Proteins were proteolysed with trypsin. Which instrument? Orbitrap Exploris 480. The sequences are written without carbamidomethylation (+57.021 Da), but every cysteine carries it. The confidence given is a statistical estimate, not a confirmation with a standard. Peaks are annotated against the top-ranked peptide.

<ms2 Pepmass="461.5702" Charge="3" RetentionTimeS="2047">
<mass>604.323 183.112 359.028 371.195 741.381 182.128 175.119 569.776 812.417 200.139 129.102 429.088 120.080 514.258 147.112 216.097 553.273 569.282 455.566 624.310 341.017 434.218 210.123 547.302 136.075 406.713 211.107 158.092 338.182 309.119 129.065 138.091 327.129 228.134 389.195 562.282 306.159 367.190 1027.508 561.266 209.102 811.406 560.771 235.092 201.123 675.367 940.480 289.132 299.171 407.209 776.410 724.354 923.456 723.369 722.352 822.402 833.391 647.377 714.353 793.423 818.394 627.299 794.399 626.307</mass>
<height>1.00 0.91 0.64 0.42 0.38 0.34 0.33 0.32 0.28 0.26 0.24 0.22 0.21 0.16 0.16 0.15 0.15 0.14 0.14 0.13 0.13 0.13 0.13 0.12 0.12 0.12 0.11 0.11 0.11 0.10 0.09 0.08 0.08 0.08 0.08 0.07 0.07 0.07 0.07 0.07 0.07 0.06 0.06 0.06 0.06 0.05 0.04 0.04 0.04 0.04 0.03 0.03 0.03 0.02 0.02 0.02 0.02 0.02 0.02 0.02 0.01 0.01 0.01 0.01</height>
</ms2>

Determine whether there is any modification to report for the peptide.
No modifications to list.

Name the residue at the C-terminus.
R, that is, arginine.

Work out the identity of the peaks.
m/z 175.119: y1+ +R
m/z 306.159: y2+ +M
m/z 434.218: y3+ +Q
m/z 547.302: y4+ +L
m/z 604.323: y5+ +G
m/z 741.381: y6+ +H
m/z 371.195: y6++
m/z 812.417: y7+ +A
m/z 406.713: y7++
m/z 940.480: y8+ +Q
m/z 1027.508: y9+ +S
m/z 514.258: y9++
m/z 228.134: b2+ +QV
m/z 158.092: y1-NH3+
m/z 289.132: y2-NH3+
m/z 724.354: y6-NH3+
m/z 923.456: y8-NH3+
m/z 569.282: y10-H2O++
m/z 569.776: y10-NH3++
m/z 210.123: b2-H2O+
m/z 211.107: b2-NH3+
m/z 338.182: b3-H2O+
m/z 553.273: b5-H2O+
m/z 624.310: b6-H2O+
m/z 818.394: b8-H2O+
m/z 200.139: a2+
m/z 455.566: precursor-H2O+++
m/z 209.102: AH internal
m/z 216.097: QS internal
m/z 299.171: GLQ internal

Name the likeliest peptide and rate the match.
QVQSQAHGLQMR (confident)